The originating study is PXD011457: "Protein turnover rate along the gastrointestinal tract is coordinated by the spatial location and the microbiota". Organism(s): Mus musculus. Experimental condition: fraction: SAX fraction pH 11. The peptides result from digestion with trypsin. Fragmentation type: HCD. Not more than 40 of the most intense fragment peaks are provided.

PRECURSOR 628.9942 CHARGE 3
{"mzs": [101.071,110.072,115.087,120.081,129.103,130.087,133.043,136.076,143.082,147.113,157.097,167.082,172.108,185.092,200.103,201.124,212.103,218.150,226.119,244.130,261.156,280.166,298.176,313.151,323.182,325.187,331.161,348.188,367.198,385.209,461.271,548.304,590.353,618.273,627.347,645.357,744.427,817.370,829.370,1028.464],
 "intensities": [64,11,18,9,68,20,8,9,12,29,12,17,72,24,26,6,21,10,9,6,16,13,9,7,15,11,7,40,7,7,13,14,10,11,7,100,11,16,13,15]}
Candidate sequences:
1. [Carbamidomethyl]-AASGTKEDPNLVPSISNK, 60%
2. AASGTK[Carbamidomethyl]EDPNLVPSISNK, 5%
3. something else, 35%
Same sequence; the site is what is uncertain.
Precursor neutral mass: 1883.961 Da
Interpreted peaks under the best match:
  101.07 a1
  129.10 y1-H2O
  130.09 y1-NH3
  147.11 y1
  157.10 int. PS-CO
  167.08 int. PS-H2O
  172.11 a2
  185.09 int. PS
  200.10 b2
  201.12 int. SI
  212.10 int. PN
  244.13 y2-NH3
  261.16 y2
  280.17 int. PSI-H2O
  298.18 int. PSI
  323.18 y6++
  325.19 int. PNL
  331.16 y3-NH3
  348.19 y3
  385.21 int. PSIS
  461.27 y4
  548.30 y5
  627.35 y6-H2O
  645.36 y6
  744.43 y7
  817.37 b8
  1028.46 b10